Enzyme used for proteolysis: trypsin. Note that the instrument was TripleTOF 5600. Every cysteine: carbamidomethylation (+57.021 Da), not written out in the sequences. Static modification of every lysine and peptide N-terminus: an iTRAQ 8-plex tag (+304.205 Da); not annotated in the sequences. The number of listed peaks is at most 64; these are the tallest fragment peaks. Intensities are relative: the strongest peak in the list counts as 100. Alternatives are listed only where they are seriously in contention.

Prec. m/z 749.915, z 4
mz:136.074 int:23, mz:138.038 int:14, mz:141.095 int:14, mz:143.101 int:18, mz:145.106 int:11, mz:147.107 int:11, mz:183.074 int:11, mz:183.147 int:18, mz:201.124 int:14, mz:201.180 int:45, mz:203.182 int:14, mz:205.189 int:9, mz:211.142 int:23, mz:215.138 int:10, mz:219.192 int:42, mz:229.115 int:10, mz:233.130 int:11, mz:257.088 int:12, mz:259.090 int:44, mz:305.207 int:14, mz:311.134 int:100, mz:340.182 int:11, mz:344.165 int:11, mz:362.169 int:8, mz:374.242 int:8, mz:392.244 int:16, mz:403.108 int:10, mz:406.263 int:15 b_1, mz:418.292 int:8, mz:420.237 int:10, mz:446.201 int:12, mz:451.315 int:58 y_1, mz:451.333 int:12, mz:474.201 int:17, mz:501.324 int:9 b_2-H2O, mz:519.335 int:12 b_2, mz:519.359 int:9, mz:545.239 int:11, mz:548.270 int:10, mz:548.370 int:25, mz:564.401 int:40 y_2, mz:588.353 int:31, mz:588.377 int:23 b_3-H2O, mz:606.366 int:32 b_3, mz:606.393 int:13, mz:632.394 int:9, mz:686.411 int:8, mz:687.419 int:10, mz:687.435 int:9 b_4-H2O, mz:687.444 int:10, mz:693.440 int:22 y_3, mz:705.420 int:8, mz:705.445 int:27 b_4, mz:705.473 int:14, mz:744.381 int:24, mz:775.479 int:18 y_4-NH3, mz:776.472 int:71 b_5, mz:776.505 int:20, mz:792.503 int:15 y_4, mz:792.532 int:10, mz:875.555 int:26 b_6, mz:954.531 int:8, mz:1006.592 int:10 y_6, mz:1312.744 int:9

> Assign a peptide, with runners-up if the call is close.
TLSVAVTNDNGDITTIADVVELK (0.99)

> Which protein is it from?
Legume lectin domain-containing protein (Ahy_A09g041436, A0A445BCS4), residues 198 to 220.

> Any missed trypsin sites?
No missed cleavages.

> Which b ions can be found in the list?
b1, b2, b3, b4, b5 and b6.

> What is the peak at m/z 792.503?
Identity of m/z 792.503: y_4 - the last 4 residues (VELK), charge 1+.